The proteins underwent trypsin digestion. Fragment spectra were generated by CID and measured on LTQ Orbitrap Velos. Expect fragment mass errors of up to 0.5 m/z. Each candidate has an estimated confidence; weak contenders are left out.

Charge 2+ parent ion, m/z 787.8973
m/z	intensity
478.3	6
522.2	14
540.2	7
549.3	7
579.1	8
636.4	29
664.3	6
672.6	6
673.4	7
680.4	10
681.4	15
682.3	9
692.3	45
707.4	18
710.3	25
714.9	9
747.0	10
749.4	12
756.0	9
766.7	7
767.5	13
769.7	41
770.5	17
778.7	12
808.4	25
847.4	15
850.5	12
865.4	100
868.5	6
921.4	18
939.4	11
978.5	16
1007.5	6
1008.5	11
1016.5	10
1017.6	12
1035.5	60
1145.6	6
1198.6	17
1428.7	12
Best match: GATFYGIGTASAM[Oxidation]IAK, near certain, 99%
Mods: oxidation on M13
Chemical formula: C70H111N17O22S
Precursor error: -0.6 ppm
Intensity explained: 76%
Bonds covered: 10 of 15
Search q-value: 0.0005
Precursor neutral mass: 1573.780 Da
Residues whose order the peaks leave open: G1-T3, M13-K16
Annotated peaks: 478.3 is y4, 522.2 is b5-H2O, 540.2 is b5, 549.3 is y5, 636.4 is y6, 664.3 is y13-H2O++, 673.4 is y13++, 692.3 is b7-H2O, 707.4 is y7, 710.3 is b7, 749.4 is b8-H2O, 767.5 is b8, 778.7 is parent-H2O++, 808.4 is y8, 847.4 is y9-H2O, 850.5 is b9-H2O, 865.4 is y9, 868.5 is b9, 921.4 is b10-H2O, 939.4 is b10, 978.5 is y10, 1008.5 is b11-H2O, 1017.6 is y11-H2O, 1035.5 is y11, 1198.6 is y12, 1428.7 is b15 or y14-H2O